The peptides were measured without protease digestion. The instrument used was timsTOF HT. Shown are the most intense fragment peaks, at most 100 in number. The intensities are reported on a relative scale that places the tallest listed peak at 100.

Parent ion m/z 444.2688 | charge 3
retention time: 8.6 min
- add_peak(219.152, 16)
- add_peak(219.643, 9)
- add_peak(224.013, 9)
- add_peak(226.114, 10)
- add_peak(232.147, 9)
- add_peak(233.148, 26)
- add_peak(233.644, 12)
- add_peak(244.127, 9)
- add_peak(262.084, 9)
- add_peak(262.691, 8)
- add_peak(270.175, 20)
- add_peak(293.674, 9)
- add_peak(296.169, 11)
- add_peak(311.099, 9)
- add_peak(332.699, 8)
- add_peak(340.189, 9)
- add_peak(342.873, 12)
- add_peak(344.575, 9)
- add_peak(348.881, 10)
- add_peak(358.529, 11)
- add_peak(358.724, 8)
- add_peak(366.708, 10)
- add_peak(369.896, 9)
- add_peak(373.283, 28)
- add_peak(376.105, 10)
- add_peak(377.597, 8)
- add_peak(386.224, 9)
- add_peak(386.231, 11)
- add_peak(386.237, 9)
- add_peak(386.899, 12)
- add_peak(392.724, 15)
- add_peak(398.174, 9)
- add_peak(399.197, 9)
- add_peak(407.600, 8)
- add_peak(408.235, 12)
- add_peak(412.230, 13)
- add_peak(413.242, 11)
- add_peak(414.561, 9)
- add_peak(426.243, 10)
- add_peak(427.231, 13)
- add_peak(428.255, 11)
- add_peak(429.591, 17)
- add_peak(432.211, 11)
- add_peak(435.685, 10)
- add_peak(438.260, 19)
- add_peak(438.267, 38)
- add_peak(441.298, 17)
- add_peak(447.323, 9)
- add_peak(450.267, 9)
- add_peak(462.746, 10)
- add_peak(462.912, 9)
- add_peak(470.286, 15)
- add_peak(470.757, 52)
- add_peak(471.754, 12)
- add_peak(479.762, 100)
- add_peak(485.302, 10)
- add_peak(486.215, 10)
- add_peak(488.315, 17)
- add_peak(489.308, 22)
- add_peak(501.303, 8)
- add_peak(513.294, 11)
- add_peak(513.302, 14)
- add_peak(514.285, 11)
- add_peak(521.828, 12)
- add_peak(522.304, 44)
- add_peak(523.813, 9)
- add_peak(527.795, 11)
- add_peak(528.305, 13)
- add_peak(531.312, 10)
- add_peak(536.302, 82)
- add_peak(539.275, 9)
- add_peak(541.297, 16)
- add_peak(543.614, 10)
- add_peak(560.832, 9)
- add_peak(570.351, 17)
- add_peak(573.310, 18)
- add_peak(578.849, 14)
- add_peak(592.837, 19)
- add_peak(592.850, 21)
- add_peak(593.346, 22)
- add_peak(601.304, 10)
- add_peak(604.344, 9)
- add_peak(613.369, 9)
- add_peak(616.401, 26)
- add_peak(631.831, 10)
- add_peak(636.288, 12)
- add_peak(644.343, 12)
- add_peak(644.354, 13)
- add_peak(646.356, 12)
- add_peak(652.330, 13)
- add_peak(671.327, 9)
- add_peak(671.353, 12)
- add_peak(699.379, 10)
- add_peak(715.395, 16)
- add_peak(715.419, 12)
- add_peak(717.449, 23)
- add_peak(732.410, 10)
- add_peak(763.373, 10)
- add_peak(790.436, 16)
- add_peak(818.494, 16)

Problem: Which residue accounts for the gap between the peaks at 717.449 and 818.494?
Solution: The two peaks differ by 101.045; this matches threonine (T), residue mass 101.048.

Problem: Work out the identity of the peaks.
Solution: 479.76 = b8(2+), 536.30 = b9(2+), 470.76 = b8-H2O(2+), 438.27 = prec-H2O(3+), 373.28 = y3, 616.40 = y5, 717.45 = y6, 593.35 = b10(2+) isotope, 592.85 = b10(2+), 488.32 = y4, 715.40 = b6, 818.49 = y7, 578.85 = y10-H2O(2+), 527.80 = b9-NH3(2+), 413.24 = b7-H2O(2+), 513.29 = b4, 485.30 = a4

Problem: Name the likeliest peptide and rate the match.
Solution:
* RKPMTTKDLLK: 0.99

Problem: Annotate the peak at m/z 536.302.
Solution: That peak, m/z 536.302, is b9(2+): the first 9 residues (RKPMTTKDL), charge 2+.